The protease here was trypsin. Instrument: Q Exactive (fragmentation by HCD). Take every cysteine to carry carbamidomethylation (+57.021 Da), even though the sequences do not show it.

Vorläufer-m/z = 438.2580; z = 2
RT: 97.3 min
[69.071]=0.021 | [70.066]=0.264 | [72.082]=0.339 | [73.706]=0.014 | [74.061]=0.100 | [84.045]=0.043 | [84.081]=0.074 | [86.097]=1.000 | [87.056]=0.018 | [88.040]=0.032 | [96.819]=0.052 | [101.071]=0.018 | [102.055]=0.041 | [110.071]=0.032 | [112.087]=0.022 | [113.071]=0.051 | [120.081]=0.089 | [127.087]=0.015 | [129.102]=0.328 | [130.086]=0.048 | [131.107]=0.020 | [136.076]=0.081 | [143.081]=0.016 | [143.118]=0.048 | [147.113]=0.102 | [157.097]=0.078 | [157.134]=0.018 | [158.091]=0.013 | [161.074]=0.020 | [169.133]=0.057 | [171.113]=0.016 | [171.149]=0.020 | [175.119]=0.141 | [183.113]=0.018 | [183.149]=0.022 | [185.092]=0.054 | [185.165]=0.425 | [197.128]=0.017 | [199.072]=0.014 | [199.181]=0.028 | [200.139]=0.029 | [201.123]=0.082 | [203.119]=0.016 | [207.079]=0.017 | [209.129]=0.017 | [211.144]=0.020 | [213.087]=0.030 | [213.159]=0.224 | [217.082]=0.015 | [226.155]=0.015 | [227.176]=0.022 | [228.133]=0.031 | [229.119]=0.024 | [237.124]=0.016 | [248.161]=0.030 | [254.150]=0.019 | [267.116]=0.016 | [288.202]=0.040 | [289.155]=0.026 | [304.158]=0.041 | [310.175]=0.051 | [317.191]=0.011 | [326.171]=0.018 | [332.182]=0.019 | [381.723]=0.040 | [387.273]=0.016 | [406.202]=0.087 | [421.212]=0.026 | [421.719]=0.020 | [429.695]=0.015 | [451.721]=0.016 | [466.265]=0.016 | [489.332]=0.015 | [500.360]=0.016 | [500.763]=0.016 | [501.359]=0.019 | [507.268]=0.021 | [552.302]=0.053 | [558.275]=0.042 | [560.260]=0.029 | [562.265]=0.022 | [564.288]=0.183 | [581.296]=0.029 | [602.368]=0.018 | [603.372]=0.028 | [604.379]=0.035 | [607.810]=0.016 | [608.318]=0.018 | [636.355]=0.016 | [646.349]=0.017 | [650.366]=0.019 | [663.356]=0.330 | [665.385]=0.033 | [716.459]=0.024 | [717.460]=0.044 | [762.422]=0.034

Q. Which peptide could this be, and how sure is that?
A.
1. IVVGANFR [good]

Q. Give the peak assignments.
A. 175.119 [y1], 507.268 [y4], 564.288 [y5], 663.356 [y6], 332.182 [y6^2+], 762.422 [y7], 213.159 [b2], 158.091 [y1-NH3], 185.165 [a2], 129.102 [int(VG-CO)], 157.097 [int(VG)], 228.133 [int(VGA)], 72.082 [Imm-V], 86.097 [Imm-L/I], 87.056 [Imm-N], 112.087 [Imm-R-NH3], 120.081 [Imm-F]

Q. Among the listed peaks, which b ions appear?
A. b2.